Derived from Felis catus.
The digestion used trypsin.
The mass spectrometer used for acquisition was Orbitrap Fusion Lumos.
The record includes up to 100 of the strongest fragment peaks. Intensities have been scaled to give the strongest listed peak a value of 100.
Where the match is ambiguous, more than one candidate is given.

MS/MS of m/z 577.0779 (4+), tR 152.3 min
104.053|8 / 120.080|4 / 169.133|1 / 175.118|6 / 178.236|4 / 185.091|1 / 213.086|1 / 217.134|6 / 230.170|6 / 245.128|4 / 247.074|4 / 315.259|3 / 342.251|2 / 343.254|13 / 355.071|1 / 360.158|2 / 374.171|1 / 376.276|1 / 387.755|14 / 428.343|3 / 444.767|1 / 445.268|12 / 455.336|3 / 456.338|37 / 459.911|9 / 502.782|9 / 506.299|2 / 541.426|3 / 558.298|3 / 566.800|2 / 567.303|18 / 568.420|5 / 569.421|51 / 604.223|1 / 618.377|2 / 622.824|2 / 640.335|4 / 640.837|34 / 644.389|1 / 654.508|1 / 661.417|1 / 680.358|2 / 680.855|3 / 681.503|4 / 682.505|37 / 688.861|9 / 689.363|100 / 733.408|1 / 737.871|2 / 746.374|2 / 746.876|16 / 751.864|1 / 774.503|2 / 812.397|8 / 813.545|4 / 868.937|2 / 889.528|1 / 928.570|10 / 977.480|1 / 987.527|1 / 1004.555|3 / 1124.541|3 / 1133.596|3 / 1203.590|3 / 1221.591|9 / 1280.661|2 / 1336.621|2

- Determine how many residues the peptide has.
  Residues: 15.

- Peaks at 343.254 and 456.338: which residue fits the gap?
  Observed difference: 113.084. Matching residue: leucine or isoleucine (L/I). Residue mass: 113.084.

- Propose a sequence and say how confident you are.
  {"[TMT6plex]-LIILMDPFEDDLK[TMT6plex]ER": "99%"}

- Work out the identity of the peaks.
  {"imm. M": 104.053, "imm. F": 120.080, "y1": 175.118, "DP-CO internal": 185.091, "DP internal": 213.086, "PF-CO internal": 217.134, "whole tag": 230.170, "PF internal": 245.128, "MD internal": 247.074, "a1": 315.259, "b1": 343.254, "LMD internal": 360.158, "PFE internal": 374.171, "y4^2+": 387.755, "a2": 428.343, "y5^2+": 445.268, "b2": 456.338, "y9^3+": 459.911, "y6^2+": 502.782, "a3": 541.426, "y7-H2O^2+": 558.298, "y7^2+": 567.303, "b3": 569.421, "PFEDD internal": 604.223, "y8^2+": 640.837, "y3-NH3": 644.389, "a4": 654.508, "y3": 661.417, "y9-H2O^2+": 680.358, "y9-NH3^2+": 680.855, "b4": 682.505, "y9^2+": 689.363, "y10-H2O^2+": 737.871, "y10^2+": 746.876, "y4": 774.503, "y11^2+": 812.397, "b5": 813.545, "y12^2+": 868.937, "y5": 889.528, "b6": 928.570, "y6-NH3": 987.527, "y6": 1004.555, "y7": 1133.596, "y8": 1280.661}

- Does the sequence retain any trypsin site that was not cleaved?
  1; cleavage was missed after K13.

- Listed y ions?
  y1, y3, y4, y5, y6, y7, y8, y9, y10, y11 and y12.

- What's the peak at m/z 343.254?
  The ion b1 gives the peak at m/z 343.254; it corresponds to the first residue (L), charge 1+.

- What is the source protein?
  Long-chain-fatty-acid--CoA ligase (ACSL5, A0ABI7W132), residues 261 to 275.